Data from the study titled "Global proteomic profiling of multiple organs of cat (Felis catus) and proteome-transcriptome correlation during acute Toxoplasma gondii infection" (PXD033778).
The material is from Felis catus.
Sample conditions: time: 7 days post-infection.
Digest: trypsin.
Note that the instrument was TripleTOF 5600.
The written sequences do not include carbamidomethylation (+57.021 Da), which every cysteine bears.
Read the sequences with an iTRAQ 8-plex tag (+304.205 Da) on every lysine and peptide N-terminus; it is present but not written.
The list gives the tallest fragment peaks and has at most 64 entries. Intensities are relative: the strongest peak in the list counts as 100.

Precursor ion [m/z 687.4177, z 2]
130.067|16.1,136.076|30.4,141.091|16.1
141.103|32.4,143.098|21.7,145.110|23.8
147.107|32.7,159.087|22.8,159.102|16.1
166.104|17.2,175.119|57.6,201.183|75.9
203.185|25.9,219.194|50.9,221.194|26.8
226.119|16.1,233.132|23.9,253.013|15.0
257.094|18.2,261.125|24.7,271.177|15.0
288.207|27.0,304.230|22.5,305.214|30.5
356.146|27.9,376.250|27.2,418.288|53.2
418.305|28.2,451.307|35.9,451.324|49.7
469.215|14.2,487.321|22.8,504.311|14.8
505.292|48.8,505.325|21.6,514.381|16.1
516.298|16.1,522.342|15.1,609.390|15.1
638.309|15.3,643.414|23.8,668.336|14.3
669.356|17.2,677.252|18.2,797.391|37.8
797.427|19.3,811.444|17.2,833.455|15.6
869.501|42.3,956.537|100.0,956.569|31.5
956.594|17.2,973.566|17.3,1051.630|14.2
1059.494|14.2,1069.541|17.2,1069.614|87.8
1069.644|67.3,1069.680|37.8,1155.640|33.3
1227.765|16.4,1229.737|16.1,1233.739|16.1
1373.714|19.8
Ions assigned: 175.119 = y1+ +R; 288.207 = y2+ +L; 643.414 = y5+ +ELL; 869.501 = y7+ +PE; 956.537 = y8+ +S; 418.305 = b1+ +L; 505.325 = b2+ +S; 973.566 = b6+; 271.177 = y2-NH3+; 487.321 = b2-H2O+; 305.214 = intact tag
Possible peptides:
* LSPEELLLR, almost certain, 99%
Mods: only the fixed ones
Elemental formula: C55[13C]7H108N15[15N]O18
Theoretical neutral mass: 1372.8233 Da
Mass error: -1.8 ppm
Explained intensity: 22%
Precursor neutral mass: 1372.821 Da